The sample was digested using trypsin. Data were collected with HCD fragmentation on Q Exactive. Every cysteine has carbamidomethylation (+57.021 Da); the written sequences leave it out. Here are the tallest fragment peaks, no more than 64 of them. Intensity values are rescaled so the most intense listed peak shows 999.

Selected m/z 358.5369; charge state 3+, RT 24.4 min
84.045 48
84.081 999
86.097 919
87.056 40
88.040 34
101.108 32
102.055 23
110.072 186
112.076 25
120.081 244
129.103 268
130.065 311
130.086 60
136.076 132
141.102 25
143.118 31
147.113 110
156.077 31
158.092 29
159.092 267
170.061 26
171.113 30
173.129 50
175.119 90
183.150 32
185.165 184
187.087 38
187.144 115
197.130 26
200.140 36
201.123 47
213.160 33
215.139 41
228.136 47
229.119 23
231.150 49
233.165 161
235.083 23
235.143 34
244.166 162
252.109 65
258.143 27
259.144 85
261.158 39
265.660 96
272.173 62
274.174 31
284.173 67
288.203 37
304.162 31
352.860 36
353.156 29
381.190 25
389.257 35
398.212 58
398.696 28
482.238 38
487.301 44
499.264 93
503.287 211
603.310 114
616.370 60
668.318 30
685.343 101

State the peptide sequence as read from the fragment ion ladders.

The precursor is at m/z 358.5369, its charge is 3+, and its neutral mass is 1072.589 Da.

Beginning at water plus a proton (19.018), read the y ions from the C-terminus:
y1 147.113: +128.095 = K
y2 284.173: +137.060 = H
y3 398.212: +114.039 = N
y4 499.264: +101.052 = T
y5 685.343: +186.079 = W
Step from the last y ion to MH+: 388.25 = a stretch that the mass alone does not identify

So far the sequence reads (388.25 Da)WTNHK, with masses in place of the unread parts.

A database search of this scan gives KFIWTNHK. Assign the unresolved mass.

388.25 = KFI (calculated 388.247)
Its calculated mass is 1072.582 Da, and the precursor gives 1072.589.

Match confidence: almost certain, 99%
Peak labels:
84.081 immonium K-NH3
86.097 immonium L/I
87.056 immonium N
101.108 a1
110.072 immonium H
120.081 immonium F
129.103 y1-H2O
130.086 y1-NH3
147.113 y1
159.092 immonium W
229.119 y5³⁺
259.144 b2-NH3
284.173 y2
352.860 prec-NH3³⁺
353.156 int(TNH)
381.190 y3-NH3
389.257 b3
398.212 y3
482.238 y4-NH3
499.264 y4
668.318 y5-NH3
685.343 y5